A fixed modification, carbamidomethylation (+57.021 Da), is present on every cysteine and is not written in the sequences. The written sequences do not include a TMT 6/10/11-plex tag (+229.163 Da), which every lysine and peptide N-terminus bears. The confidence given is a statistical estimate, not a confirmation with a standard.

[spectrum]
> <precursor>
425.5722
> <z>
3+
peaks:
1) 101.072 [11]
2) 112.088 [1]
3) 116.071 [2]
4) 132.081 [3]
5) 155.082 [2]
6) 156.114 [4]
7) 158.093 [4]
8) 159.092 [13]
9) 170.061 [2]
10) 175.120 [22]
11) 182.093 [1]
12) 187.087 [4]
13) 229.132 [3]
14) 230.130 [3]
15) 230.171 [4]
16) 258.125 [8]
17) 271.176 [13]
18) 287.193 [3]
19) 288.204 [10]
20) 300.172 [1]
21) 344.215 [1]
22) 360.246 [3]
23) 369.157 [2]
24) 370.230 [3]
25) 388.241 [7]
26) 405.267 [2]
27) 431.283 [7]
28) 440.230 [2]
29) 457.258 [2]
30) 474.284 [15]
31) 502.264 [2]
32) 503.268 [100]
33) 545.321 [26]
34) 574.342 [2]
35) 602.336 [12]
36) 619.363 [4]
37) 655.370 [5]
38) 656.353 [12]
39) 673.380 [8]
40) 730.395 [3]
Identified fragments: y1 +R (175.120), y2 +I (288.204), y3 +W (474.284), y4 +A (545.321), y5 +Q (673.380), b1 +G (287.193), b2 +T (388.241), b3 +D (503.268), b4 +V (602.336), b5 +Q (730.395), y1-NH3 (158.093), y2-NH3 (271.176), y3-NH3 (457.258), y3-NH3 2+ (229.132), y5-NH3 (656.353), b2-H2O (370.230), a2 (360.246), a4 (574.342), internal AW-CO (230.130), internal AW (258.125), internal WI (300.172), imm Q (101.072), imm R-NH3 (112.088), imm W (159.092), cleaved tag (230.171)
Ranking:
- GTDVQAWIR | very strong
Modifications: only the fixed ones; Calculated monoisotopic mass: 1273.6982 Da; Precursor mass error: -2.7 ppm; Intensity explained: 88%; Backbone bonds with an ion: 8 of 8; From protein: Lysozyme C (LYZ, P00698); Location: 135-143

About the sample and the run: The origin of the sample is Cupriavidus necator H16. Sample details: strain: H16; material: cells. Peptides were produced with trypsin as the protease. Instrument for these spectra: Q Exactive. Multiply charged fragments may be listed at their singly charged m/z, since the data were charge-deconvoluted.